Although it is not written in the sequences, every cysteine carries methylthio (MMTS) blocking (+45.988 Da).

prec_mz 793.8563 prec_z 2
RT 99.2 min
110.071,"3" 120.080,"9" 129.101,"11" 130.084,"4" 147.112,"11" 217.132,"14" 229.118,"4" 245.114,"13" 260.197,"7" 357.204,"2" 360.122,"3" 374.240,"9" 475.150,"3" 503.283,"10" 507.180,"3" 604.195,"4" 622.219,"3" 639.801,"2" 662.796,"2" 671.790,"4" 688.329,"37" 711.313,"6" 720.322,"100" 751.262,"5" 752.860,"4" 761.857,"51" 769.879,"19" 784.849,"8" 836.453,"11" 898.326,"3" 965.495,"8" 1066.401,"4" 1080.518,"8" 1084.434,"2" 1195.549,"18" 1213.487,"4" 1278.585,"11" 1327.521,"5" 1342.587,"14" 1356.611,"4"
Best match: FPM[Oxidation]DDEFSVENLK
Est. probability: 99%
Modified residues: oxidation on M3
Cleavages seen: 11 of 12
Taxon: Heligmosomoides polygyrus
Fragment matches:
120.080	imm F
129.101	y1-H2O
130.084	y1-NH3
147.112	y1
217.132	a2
229.118	internal VE
260.197	y2
360.122	internal PM[Oxidation]D
374.240	y3
475.150	internal PM[Oxidation]DD
503.283	y4
604.195	internal PM[Oxidation]DDE
622.219	b5
639.801	y11-CH4SO 2+
662.796	y11-H2O 2+
671.790	y11 2+
711.313	y12-H2O 2+
720.322	y12 2+
751.262	b6
761.857	parent-CH4SO 2+
784.849	parent-H2O 2+
836.453	y7
898.326	b7
965.495	y8
1080.518	y9
1084.434	b9
1195.549	y10
1278.585	y11-CH4SO
1327.521	b11
1342.587	y11

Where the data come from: Sample from Heligmosomoides polygyrus bakeri. Conditions of this sample: material: excretory-secretory products; time: L4 stage (6 days post infection). Enzyme used for proteolysis: trypsin. The instrument was LTQ Orbitrap Elite.